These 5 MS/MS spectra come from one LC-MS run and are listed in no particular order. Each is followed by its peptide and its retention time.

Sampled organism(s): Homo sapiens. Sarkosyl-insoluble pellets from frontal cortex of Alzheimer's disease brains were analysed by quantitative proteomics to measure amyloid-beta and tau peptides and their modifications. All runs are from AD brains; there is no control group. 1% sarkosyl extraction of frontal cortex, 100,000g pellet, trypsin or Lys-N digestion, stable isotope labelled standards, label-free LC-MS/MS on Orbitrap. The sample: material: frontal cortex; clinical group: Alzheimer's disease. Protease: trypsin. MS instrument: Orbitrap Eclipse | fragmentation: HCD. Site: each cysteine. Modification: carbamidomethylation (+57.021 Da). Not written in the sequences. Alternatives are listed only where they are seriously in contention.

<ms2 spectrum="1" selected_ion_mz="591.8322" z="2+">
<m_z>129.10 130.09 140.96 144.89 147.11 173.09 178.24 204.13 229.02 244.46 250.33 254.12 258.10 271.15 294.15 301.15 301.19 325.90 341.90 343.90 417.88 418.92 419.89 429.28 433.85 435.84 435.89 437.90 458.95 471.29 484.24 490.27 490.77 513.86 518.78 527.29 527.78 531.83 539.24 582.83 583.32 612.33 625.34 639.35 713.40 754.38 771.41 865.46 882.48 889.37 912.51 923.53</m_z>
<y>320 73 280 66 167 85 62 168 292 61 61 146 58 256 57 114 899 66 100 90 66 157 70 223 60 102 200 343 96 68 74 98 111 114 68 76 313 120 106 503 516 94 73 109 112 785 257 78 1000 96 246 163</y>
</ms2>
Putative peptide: NRPGTLDKPGK, high, 99%
Labelled peaks:
- y1-H2O+, 129.10
- y1-NH3+, 130.09
- y1+, 147.11
- y2+, 204.13
- b2-NH3+, 254.12
- b2+, 271.15
- y3+, 301.19
- y4+, 429.28
- b9++, 490.27
- b9++ 13C, 490.77
- b10++, 518.78
- parent-H2O++, 582.83
- parent-NH3++, 583.32
- internal PGTLDK, 612.33
- b6+, 639.35
- b7+, 754.38
- b8-NH3+, 865.46
- b8+, 882.48
- y9+, 912.51
tR = 17.2 min

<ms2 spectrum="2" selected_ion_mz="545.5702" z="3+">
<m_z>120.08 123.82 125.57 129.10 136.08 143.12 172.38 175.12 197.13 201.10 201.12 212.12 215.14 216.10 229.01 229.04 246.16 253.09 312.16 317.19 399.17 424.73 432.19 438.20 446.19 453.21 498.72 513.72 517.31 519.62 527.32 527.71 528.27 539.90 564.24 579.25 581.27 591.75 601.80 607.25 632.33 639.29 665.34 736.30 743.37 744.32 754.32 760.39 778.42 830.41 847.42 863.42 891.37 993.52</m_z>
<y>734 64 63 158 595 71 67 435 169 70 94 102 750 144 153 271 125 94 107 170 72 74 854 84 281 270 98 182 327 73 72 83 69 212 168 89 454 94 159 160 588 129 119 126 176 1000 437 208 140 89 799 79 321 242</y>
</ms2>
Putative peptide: FGYRDDHYQYDR, high, 99%
Labelled peaks:
- immonium F, 120.08
- immonium Y, 136.08
- y1+, 175.12
- internal DH, 253.09
- y6-H2O++, 432.19
- b7++, 446.19
- y3+, 453.21
- y7++, 498.72
- b8++, 527.71
- parent-NH3+++, 539.90
- y4-NH3+, 564.24
- y4+, 581.27
- b9++, 591.75
- b5+, 639.29
- b6-H2O+, 736.30
- y5+, 744.32
- b6+, 754.32
- b7+, 891.37
tR = 35.3 min

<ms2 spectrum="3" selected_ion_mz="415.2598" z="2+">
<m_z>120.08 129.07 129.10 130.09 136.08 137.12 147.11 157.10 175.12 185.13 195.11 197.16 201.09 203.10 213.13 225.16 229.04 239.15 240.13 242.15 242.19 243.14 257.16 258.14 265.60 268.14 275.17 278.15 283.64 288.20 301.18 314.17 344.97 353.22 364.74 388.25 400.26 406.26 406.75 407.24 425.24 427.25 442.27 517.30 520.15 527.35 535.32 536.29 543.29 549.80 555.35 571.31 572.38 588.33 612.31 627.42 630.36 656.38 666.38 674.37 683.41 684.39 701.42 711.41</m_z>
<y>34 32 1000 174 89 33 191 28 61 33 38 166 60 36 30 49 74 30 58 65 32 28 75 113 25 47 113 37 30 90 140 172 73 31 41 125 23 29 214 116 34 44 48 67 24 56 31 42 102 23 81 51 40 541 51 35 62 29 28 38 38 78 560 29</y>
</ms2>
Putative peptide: KLAELQK, high, 99%
Labelled peaks:
- y1-H2O+, 129.10
- y1-NH3+, 130.09
- y1+, 147.11
- internal LA, 185.13
- internal AE, 201.09
- b4-NH3++, 213.13
- b2-NH3+, 225.16
- internal LQ, 242.15
- b2+, 242.19
- internal EL, 243.14
- y2-H2O+, 257.16
- y2-NH3+, 258.14
- y2+, 275.17
- internal LAE, 314.17
- y3+, 388.25
- parent-H2O++, 406.26
- parent-NH3++, 406.75
- b4-NH3+, 425.24
- internal LAEL, 427.25
- b4+, 442.27
- y4+, 517.30
- b5+, 555.35
- y5-NH3+, 571.31
- y5+, 588.33
- b6-NH3+, 666.38
- b6+, 683.41
- y6-NH3+, 684.39
- y6+, 701.42
tR = 20.8 min

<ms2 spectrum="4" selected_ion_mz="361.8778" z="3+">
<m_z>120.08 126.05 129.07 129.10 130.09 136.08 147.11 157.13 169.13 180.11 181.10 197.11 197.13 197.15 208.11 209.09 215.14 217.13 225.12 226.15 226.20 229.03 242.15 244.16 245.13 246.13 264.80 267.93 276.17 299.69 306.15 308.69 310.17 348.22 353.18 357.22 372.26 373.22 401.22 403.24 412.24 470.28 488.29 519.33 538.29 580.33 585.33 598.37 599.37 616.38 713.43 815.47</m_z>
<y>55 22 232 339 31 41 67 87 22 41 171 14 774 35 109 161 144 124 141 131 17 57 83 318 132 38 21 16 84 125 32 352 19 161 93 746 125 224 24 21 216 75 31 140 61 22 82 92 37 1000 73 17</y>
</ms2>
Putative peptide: EIQPPFKPK, high, 99%
Labelled peaks:
- immonium F, 120.08
- y1-H2O+, 129.10
- y1-NH3+, 130.09
- y1+, 147.11
- a2+, 215.14
- internal PF-CO, 217.13
- b2-H2O+, 225.12
- y2-H2O+, 226.15
- internal IQ, 242.15
- y2+, 244.16
- internal PF, 245.13
- internal FK, 276.17
- y5++, 308.69
- b3-H2O+, 353.18
- y6++, 357.22
- y3+, 372.26
- internal PFK, 373.22
- internal PPFK, 470.28
- y4+, 519.33
- y5+, 616.38
- y6+, 713.43
tR = 39.3 min

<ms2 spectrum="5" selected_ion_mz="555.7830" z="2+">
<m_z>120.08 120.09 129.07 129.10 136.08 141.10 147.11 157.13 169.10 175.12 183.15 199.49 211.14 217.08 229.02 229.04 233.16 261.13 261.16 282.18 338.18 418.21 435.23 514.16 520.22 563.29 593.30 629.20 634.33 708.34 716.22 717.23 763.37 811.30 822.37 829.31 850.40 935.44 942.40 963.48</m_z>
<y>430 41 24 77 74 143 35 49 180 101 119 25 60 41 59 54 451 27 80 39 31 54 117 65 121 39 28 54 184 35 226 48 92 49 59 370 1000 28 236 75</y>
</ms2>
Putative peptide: FISEAQPYR, high, 99%
Labelled peaks:
- immonium F, 120.08
- immonium Y, 136.08
- y1+, 175.12
- internal SE, 217.08
- a2+, 233.16
- b2+, 261.16
- y2+, 338.18
- y3-NH3+, 418.21
- y3+, 435.23
- y4+, 563.29
- y5+, 634.33
- y6+, 763.37
- y7+, 850.40
- y8+, 963.48
tR = 42.7 min